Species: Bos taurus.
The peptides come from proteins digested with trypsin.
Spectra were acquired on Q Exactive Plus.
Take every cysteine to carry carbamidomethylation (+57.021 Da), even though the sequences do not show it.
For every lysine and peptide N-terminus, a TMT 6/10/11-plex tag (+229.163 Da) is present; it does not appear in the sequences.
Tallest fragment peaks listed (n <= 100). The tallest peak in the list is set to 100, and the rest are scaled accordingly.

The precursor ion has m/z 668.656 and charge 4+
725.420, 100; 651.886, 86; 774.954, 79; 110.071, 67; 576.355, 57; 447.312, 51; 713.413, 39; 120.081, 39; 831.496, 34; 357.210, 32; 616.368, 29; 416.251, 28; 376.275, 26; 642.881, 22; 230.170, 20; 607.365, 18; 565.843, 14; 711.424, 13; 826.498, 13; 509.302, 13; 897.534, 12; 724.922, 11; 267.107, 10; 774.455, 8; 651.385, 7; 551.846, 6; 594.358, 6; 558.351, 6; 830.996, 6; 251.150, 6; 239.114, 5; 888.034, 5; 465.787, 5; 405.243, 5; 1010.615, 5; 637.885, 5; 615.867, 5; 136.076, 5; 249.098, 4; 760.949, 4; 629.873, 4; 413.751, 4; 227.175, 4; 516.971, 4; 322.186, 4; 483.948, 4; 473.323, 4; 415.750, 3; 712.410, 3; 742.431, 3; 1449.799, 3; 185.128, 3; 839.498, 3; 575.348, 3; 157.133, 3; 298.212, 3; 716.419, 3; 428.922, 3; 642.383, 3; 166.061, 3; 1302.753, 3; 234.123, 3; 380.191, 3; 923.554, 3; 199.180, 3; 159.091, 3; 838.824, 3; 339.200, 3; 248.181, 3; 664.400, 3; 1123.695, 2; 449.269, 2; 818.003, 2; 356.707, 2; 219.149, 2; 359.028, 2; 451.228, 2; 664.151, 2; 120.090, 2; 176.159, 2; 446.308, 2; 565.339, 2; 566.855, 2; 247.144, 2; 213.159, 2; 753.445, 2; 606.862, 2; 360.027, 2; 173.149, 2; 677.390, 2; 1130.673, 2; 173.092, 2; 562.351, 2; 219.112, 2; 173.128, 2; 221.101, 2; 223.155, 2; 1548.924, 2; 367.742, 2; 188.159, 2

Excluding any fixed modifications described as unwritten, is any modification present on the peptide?
Nope.

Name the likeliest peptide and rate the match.
EKDVSLTAFVLIALHEAK (confidence 0.98)

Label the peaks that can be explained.
ion	m/z
y1 +K	376.275
y2 +A	447.312
y3 +E	576.355
y4 +H	713.413
y4++	357.210
y5 +L	826.498
y5++	413.751
y6 +A	897.534
y6++	449.269
y7 +I	1010.615
y8 +L	1123.695
y8++	562.351
b3 +EKD	831.496
b3++	416.251
b4++ +V	465.787
b5++ +S	509.302
b6 +L	1130.673
b6++	565.843
b7++ +T	616.368
b8 +A	1302.753
b8++	651.886
b9++ +F	725.420
b10++ +V	774.954
b12++ +LI	888.034
b13++ +A	923.554
b16+++ +LHE	742.431
y5-NH3++	405.243
b7-H2O++	607.365
b8-H2O++	642.881
b9-H2O++	716.419
p-H2O++++	664.151
p-NH3++++	664.400
IA-CO internal	157.133
TA internal	173.092
IA internal	185.128
LI-CO internal	199.180
VL internal	213.159
AF internal	219.112
FV-CO internal	219.149
LH-CO internal	223.155
LI internal	227.175
HE-CO internal	239.114
FV internal	247.144
HE-H2O internal	249.098
LH internal	251.150
HE internal	267.107
LIA internal	298.212
ALH internal	322.186
LHE internal	380.191
ALHE internal	451.228
Imm-H	110.071
Imm-F	120.081
cleaved tag	230.170

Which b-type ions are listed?
b3, b4, b5, b6, b7, b8, b9, b10, b12, b13 and b16.